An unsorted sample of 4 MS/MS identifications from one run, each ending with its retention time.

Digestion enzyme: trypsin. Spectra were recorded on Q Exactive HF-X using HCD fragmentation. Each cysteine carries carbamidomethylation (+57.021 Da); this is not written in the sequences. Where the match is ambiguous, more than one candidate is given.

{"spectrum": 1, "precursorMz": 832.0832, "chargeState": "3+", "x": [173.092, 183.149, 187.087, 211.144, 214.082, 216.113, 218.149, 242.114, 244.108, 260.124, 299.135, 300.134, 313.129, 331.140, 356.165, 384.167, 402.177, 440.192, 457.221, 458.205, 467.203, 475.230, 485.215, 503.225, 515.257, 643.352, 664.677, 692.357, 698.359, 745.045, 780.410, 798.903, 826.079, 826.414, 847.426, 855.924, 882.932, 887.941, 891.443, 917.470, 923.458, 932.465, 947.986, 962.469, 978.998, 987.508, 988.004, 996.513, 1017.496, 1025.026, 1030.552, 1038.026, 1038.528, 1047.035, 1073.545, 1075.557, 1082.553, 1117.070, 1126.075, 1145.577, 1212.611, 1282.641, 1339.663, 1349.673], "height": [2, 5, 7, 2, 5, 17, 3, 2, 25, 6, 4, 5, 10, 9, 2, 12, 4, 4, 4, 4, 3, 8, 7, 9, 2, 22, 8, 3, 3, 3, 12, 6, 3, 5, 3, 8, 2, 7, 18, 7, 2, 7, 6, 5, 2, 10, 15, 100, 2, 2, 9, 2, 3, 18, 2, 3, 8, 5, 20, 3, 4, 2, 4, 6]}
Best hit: GWSATPIANGSLGHDIHHPRGDAK
Reliability: 0.99
Ions assigned: internal-AT = 173.092; internal-PI-CO = 183.149; y4-NH3++ = 187.087; internal-PI = 211.144; a2 = 216.113; y2 = 218.149; internal-SAT-H2O = 242.114; b2 = 244.108; internal-SAT = 260.124; b3-H2O = 313.129; b3 = 331.140; b4-H2O = 384.167; b4 = 402.177; a5 = 475.230; b5-H2O = 485.215; b5 = 503.225; y6 = 643.352; y7 = 780.410; y15++ = 798.903; parent-H2O+++ = 826.079; parent-NH3+++ = 826.414; y16++ = 855.924; y17-NH3++ = 882.932; y17++ = 891.443; y8 = 917.470; y18++ = 947.986; y19-H2O++ = 987.508; y19-NH3++ = 988.004; y19++ = 996.513; y9 = 1030.552; y20-H2O++ = 1038.026; y20-NH3++ = 1038.528; y20++ = 1047.035; y21-H2O++ = 1073.545; y21++ = 1082.553; y22-H2O++ = 1117.070; y22++ = 1126.075; y10 = 1145.577; b13 = 1212.611; y11 = 1282.641; y12 = 1339.663
Recorded at 52.4 min

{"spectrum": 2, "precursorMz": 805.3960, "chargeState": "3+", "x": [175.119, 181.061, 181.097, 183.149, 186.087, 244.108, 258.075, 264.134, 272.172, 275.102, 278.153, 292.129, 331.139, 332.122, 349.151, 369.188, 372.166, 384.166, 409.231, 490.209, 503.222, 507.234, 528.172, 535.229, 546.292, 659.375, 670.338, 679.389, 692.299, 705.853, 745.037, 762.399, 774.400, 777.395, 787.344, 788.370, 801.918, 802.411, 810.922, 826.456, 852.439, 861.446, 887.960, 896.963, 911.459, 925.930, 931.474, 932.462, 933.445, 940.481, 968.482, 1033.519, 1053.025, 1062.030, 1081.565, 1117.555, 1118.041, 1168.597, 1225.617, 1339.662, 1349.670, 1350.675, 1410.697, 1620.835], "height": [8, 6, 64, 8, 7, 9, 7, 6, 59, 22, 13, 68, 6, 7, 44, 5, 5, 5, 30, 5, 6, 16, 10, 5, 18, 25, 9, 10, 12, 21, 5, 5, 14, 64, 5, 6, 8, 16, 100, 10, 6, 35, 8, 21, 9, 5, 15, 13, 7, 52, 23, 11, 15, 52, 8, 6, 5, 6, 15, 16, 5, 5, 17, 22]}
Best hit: YQGWSATPIANGSLGHDIHHPR
Reliability: 0.99
Ions assigned: y1 = 175.119; internal-QG = 186.087; internal-GW = 244.108; a2 = 264.134; y2 = 272.172; b2-NH3 = 275.102; b2 = 292.129; b3-H2O = 331.139; b3-NH3 = 332.122; b3 = 349.151; internal-QGW = 372.166; y3 = 409.231; a4 = 507.234; b4 = 535.229; y4 = 546.292; y5 = 659.375; y12++ = 670.338; y13++ = 705.853; y14++ = 762.399; y6 = 774.400; y15-H2O++ = 801.918; y15-NH3++ = 802.411; y15++ = 810.922; y16-H2O++ = 852.439; y16++ = 861.446; y17-H2O++ = 887.960; y17++ = 896.963; y7 = 911.459; y18-H2O++ = 931.474; y18++ = 940.481; y8 = 968.482; y19++ = 1033.519; y20-H2O++ = 1053.025; y20++ = 1062.030; y9 = 1081.565; y21-NH3++ = 1117.555; y10 = 1168.597; y11 = 1225.617; y12 = 1339.662; y13 = 1410.697; y15 = 1620.835
Recorded at 56.2 min

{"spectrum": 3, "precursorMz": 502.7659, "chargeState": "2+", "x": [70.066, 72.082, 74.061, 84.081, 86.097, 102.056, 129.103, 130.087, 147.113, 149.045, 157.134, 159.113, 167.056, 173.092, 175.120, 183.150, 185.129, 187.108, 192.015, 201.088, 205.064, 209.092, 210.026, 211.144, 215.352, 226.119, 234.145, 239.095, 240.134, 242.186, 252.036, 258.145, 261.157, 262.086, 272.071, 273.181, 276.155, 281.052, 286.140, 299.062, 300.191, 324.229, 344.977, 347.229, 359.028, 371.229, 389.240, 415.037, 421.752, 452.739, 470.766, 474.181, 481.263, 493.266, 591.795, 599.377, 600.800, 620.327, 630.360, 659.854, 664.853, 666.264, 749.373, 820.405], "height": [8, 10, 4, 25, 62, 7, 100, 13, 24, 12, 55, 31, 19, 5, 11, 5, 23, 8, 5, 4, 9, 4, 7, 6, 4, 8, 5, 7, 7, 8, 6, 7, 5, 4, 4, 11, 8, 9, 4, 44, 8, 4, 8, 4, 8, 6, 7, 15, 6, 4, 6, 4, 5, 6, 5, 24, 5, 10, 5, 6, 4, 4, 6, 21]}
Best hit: AIAESADISK
Reliability: 0.99
Ions assigned: K-NH3 immonium = 84.081; L/I immonium = 86.097; E immonium = 102.056; y1-H2O = 129.103; y1-NH3 = 130.087; y1 = 147.113; a2 = 157.134; b2 = 185.129; y2 = 234.145; y5-H2O++ = 258.145; y3 = 347.229; y6 = 620.327; y7 = 749.373; y8 = 820.405
Recorded at 29.8 min

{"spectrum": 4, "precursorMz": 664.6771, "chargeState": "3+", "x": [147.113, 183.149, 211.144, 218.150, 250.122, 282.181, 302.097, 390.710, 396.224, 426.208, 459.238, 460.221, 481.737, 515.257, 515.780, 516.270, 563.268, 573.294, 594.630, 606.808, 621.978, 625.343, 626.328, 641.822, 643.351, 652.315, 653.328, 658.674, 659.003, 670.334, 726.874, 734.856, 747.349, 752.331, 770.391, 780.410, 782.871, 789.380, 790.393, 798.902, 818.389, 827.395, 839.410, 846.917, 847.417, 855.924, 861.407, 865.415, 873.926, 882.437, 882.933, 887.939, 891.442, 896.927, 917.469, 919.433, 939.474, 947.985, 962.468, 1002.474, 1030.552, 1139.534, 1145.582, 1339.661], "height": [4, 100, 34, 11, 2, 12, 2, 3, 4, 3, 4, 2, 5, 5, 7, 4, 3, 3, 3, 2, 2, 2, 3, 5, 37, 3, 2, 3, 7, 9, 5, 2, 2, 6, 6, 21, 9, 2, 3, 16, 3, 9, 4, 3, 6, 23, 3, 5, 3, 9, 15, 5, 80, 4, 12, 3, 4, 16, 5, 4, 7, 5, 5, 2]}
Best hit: PIANGSLGHDIHHPRGDAK
Reliability: 0.99
Ions assigned: y1 = 147.113; a2 = 183.149; b2 = 211.144; y2 = 218.150; b3 = 282.181; y7++ = 390.710; b4 = 396.224; internal-PRGD = 426.208; y8++ = 459.238; b10++ = 481.737; y9++ = 515.780; y10++ = 573.294; y17+++ = 594.630; b12++ = 606.808; y6-H2O = 625.343; y6-NH3 = 626.328; y11++ = 641.822; y6 = 643.351; parent-H2O+++ = 658.674; parent-NH3+++ = 659.003; y12++ = 670.334; y13++ = 726.874; y14++ = 770.391; y7 = 780.410; y15-NH3++ = 790.393; y15++ = 798.902; y16-H2O++ = 846.917; y16-NH3++ = 847.417; y16++ = 855.924; y17-H2O++ = 882.437; y17-NH3++ = 882.933; b17++ = 887.939; y17++ = 891.442; y8 = 917.469; y18-NH3++ = 939.474; y18++ = 947.985; b10 = 962.468; y9 = 1030.552; y10 = 1145.582; y12 = 1339.661
Recorded at 58.0 min